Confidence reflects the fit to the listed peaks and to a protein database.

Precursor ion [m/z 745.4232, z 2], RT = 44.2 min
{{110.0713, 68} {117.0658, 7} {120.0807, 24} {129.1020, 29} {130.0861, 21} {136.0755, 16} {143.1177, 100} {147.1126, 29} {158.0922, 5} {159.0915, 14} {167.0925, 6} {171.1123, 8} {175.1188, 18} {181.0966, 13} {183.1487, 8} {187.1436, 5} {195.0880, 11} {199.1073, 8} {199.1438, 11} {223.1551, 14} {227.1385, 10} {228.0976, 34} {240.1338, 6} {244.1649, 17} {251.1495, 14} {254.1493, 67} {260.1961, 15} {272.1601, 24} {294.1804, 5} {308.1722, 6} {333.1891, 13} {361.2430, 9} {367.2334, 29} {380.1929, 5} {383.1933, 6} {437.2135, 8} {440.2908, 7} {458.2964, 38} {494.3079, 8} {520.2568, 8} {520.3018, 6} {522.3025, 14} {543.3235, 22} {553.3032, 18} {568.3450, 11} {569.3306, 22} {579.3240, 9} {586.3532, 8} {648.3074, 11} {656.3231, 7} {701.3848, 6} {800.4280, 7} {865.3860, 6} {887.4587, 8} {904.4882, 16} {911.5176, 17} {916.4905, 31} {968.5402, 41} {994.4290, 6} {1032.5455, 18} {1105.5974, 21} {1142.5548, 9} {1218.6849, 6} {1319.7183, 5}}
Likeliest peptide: (+57.02)-ITLHGPLDQPTLK
Conf.: 0.85
Other candidates: something else (0.15)
Modified residues: carbamidomethylation on the N-terminus
Chemical formula: C67H112N18O20
Monoisotopic mass: 1488.8300 Da
Error: +1.2 ppm
Explained intensity: 71%
Backbone bonds with an ion: 11 of 12
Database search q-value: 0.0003
Organism: Escherichia coli
Annotation:
| m/z | ion |
|---|---|
| 110.0713 | imm(H) |
| 129.1020 | y1-H2O |
| 130.0861 | y1-NH3 |
| 143.1177 | a1 |
| 147.1126 | y1 |
| 167.0925 | internal HG-CO |
| 171.1123 | b1 |
| 181.0966 | internal PT-H2O |
| 195.0880 | internal HG |
| 199.1073 | internal PT |
| 223.1551 | internal LH-CO |
| 244.1649 | a2 |
| 251.1495 | internal LH |
| 254.1493 | b2-H2O |
| 260.1961 | y2 |
| 272.1601 | b2 |
| 308.1722 | internal LHG |
| 361.2430 | y3 |
| 367.2334 | b3-H2O |
| 383.1933 | internal GPLD |
| 440.2908 | y4-H2O |
| 458.2964 | y4 |
| 494.3079 | a4 |
| 522.3025 | b4 |
| 553.3032 | y10^2+ |
| 568.3450 | y5-H2O |
| 569.3306 | y5-NH3 |
| 579.3240 | b5 |
| 586.3532 | y5 |
| 701.3848 | y6 |
| 904.4882 | b8 |
| 911.5176 | y8 |
| 968.5402 | y9 |
| 1032.5455 | b9 |
| 1105.5974 | y10 |
| 1218.6849 | y11 |
| 1319.7183 | y12 |

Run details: Sample: Escherichia coli. Proteolysis: trypsin. Instrument: Q Exactive, HCD.